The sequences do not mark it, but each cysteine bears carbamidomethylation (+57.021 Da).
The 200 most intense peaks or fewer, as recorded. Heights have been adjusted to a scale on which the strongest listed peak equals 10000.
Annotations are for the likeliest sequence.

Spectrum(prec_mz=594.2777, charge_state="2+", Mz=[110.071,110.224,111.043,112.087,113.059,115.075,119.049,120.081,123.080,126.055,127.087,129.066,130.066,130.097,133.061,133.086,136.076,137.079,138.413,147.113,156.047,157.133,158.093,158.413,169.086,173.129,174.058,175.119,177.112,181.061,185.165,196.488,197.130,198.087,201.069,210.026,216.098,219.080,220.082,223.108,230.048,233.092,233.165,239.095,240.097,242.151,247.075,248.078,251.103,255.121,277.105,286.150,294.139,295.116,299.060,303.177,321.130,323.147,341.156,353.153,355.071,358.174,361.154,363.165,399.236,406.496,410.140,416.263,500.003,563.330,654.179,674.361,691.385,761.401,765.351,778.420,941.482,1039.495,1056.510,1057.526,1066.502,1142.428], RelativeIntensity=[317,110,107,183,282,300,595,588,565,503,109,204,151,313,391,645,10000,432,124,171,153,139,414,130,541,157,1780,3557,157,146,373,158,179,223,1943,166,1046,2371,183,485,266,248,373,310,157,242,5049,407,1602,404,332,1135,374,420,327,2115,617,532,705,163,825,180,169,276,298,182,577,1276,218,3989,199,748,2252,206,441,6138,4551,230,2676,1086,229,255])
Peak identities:
y1 +R	175.119
y2 +Q	303.177
y3 +I	416.263
y4 +F	563.330
y5 +Q	691.385
y6 +S	778.420
y7 +Y	941.482
y8 +D	1056.510
b2 +MD	247.075
b3 +Y	410.140
y1-NH3	158.093
y2-NH3	286.150
y3-NH3	399.236
y5-NH3	674.361
y6-NH3	761.401
a2	219.080
internal-SQ-H2O	198.087
internal-SQ	216.098
internal-YS-CO	223.108
internal-YS-H2O	233.092
internal-IQ	242.151
internal-YS	251.103
internal-SQF	363.165
immonium R-NH3	112.087
immonium F	120.081
immonium Y	136.076
immonium Y M+1	137.079
a2 M+1	220.082
b2 M+1	248.078
ID: MDYSQFIQR
Assignment confidence: 99%
PTMs: none
Formula: C52H78N14O16S
Calculated monoisotopic mass: 1186.5441 Da
Precursor error: -2.7 ppm
Cleavages seen: 8 of 8
Protein match: Glucose-1-phosphate adenylyltransferase (glgC, Q31QN4)
Position in protein: 131-139
Organism: Synechococcus elongatus

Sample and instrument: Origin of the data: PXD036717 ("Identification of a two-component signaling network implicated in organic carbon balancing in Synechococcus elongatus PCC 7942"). The specimen is from Synechococcus elongatus PCC 7942 = FACHB-805. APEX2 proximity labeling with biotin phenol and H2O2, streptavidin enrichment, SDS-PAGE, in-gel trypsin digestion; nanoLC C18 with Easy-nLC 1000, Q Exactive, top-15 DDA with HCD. Recorded for this sample: strain: PCC 7942; material: cells; genotype: sucrose export strain (CscB-SPS); extract: streptavidin-enriched biotinylated proteins; comparison: RpaA-APEX2 bait versus parent strain without fusion. Protease used: trypsin. Recorded on Q Exactive. Charge deconvolution was applied to those fragments whose charge was readable.